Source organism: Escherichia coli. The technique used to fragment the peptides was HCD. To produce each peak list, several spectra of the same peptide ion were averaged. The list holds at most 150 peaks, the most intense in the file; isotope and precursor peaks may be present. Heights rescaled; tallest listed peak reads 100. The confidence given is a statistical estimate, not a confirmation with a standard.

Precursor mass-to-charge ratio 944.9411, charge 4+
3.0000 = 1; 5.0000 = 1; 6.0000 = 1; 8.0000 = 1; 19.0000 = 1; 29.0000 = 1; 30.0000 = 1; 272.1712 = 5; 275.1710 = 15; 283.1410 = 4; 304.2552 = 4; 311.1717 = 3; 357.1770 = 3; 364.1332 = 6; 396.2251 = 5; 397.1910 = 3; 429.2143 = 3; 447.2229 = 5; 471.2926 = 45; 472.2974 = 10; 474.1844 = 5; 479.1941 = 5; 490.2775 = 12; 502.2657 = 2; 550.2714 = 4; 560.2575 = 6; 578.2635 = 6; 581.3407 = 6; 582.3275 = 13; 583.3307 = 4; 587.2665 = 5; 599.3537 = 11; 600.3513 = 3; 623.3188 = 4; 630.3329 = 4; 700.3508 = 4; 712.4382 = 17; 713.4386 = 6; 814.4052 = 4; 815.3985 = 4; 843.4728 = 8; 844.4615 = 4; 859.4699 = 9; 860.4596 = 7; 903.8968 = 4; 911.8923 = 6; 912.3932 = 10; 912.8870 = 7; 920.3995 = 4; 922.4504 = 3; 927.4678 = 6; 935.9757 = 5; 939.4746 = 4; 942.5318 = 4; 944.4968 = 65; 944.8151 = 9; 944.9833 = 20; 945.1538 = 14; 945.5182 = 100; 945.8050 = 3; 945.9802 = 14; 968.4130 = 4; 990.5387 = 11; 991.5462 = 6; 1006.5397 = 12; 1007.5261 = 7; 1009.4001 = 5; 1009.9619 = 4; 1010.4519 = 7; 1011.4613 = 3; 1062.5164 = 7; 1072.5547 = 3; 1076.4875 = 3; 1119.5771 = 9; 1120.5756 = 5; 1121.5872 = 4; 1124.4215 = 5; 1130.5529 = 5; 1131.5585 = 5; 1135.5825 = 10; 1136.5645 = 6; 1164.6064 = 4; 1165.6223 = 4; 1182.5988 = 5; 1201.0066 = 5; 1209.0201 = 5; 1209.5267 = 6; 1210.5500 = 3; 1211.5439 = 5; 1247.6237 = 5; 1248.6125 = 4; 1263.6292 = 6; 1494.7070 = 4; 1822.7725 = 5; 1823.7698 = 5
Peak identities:
m/z 275.1710: y3
m/z 357.1770: internal DIQ
m/z 364.1332: b3-H2O
m/z 471.2926: y5
m/z 472.2974: y5 iso1
m/z 474.1844: internal PMMN
m/z 479.1941: b4
m/z 550.2714: a5
m/z 560.2575: b5-H2O
m/z 578.2635: b5
m/z 582.3275: y6-NH3
m/z 583.3307: y6-NH3 iso1
m/z 587.2665: internal PMMNI
m/z 599.3537: y6
m/z 600.3513: y6 iso1
m/z 623.3188: y11-H2O++
m/z 700.3508: internal PMMNII
m/z 712.4382: y7
m/z 713.4386: y7 iso1
m/z 859.4699: y8
m/z 860.4596: y8 iso1
m/z 942.5318: y9-CH4SO
m/z 1006.5397: y9
m/z 1007.5261: y9 iso1
m/z 1062.5164: y19-H2O++
m/z 1135.5825: y10
m/z 1201.0066: b22++
m/z 1263.6292: y11
Proposed sequence: YSMPVPMMNIIN(deam)GGEHADNNVDIQEFM(ox)IQPVGAK
Match confidence: 45%
Could also be: YSMPVPMMN(deam)IINGGEHADNNVDIQEFM(ox)IQPVGAK (10%); YSMPVPMMNIINGGEHADNN(deam)VDIQEFM(ox)IQPVGAK (10%); YSMPVPMM(ox)N(deam)IINGGEHADNNVDIQEFMIQPVGAK (10%)